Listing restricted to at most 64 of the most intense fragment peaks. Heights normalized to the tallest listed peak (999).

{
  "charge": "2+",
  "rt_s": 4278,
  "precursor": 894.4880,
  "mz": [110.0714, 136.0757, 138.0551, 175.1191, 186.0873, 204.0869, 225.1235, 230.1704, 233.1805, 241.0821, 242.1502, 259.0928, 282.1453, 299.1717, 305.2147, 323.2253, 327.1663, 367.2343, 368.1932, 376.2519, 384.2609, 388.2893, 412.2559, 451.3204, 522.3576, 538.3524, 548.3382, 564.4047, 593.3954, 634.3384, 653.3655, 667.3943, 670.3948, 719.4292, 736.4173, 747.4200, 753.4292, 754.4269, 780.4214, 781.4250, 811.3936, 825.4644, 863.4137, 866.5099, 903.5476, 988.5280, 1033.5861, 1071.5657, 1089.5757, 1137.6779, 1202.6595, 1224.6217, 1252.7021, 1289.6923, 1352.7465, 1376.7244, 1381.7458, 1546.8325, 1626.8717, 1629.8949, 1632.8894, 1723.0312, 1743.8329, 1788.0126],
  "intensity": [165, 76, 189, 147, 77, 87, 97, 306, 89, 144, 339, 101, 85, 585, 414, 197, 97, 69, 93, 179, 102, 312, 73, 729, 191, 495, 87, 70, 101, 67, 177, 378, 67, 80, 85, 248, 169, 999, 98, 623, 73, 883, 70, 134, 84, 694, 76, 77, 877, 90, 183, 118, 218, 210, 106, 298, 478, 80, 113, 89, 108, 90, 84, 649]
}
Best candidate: LQGLSSLTYASESK(tmtpro) (confidence 0.99)
Modifications: a TMTpro tag on K14 | Monoisotopic mass: 1786.9637 Da | Precursor error: -1.3 ppm | From protein: Tetratricopeptide repeat protein 39C (Ttc39c, Q0VGK2) | Observed mass: 1786.961 Da
Labelled peaks: [(754.43, "y4"), (825.46, "y5"), (1089.58, "y7"), (451.32, "y1"), (988.53, "y6"), (299.17, "b3"), (538.35, "y2"), (305.21, "cleaved tag"), (667.39, "y3"), (242.15, "b2"), (1376.72, "y10"), (1289.69, "y9"), (1202.66, "y8"), (384.26, "a4"), (225.12, "b2-NH3"), (282.15, "b3-NH3"), (736.42, "y4-H2O"), (1546.83, "y12"), (186.09, "internal QG"), (1071.57, "y7-H2O"), (136.08, "Imm-Y"), (412.26, "b4")]

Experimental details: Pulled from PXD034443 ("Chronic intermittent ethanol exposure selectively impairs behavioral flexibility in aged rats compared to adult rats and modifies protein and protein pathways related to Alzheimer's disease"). The origin of the sample is Rattus norvegicus. The sample: material: hippocampus; time: young adult (8 weeks old at start); tmt mix: ethanol gavage and water gavage rats; fraction: 1. Digestion of the proteins employed trypsin. The mass spectrometer used for acquisition was Q Exactive HF.